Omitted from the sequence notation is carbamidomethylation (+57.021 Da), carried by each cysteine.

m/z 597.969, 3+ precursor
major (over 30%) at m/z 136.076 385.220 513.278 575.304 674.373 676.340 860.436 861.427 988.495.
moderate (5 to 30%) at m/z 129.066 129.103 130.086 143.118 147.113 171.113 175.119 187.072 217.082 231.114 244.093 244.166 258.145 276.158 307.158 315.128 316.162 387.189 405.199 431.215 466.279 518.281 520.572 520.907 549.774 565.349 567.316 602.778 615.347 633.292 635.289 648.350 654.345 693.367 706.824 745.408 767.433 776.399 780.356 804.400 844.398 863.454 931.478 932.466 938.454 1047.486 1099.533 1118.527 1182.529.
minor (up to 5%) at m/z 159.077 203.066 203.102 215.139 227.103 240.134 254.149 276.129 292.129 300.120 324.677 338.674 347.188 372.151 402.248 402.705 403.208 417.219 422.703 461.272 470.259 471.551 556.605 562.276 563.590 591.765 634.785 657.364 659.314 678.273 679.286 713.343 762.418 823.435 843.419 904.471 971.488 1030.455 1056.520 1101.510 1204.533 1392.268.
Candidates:
1. RIDQYQGADAVGLEEK: confident
Chemical formula: C76H122N22O28
Bonds covered: 13 of 15
Species: Homo sapiens
Order not shown by the fragments: R1-D3
Identified fragments: 147.113 is y1, 276.158 is y2, 405.199 is y3, 203.102 is y3^2, 518.281 is y4, 575.304 is y5, 674.373 is y6, 745.408 is y7, 860.436 is y8, 931.478 is y9, 988.495 is y10, 385.220 is b3, 513.278 is b4, 676.340 is b5, 338.674 is b5^2, 804.400 is b6, 402.705 is b6^2, 861.427 is b7, 431.215 is b7^2, 932.466 is b8, 1047.486 is b9, 1118.527 is b10, 129.103 is y1-H2O, 130.086 is y1-NH3, 258.145 is y2-H2O, 387.189 is y3-H2O, 1099.533 is y11-NH3, 549.774 is y11-H2O^2, 659.314 is b5-NH3, 843.419 is b7-H2O, 844.398 is b7-NH3, 422.703 is b7-NH3^2, 1030.455 is b9-NH3, 648.350 is a5, 129.066 is internal GA, 143.118 is internal AV-CO, 159.077 is internal AD-CO, 171.113 is internal AV, 187.072 is internal AD, 244.093 is internal DQ, 292.129 is internal QY, 315.128 is internal GADA, 372.151 is internal QGAD, 136.076 is immonium Y

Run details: Sample from Homo sapiens. Conditions of this sample: run type: fraction series; strain: Hep3B; material: cells; health: hepatocellular carcinoma; method: Q Exactive, data-dependent LC-MS/MS; fraction: fraction 20. MS2 fragmentation method: HCD.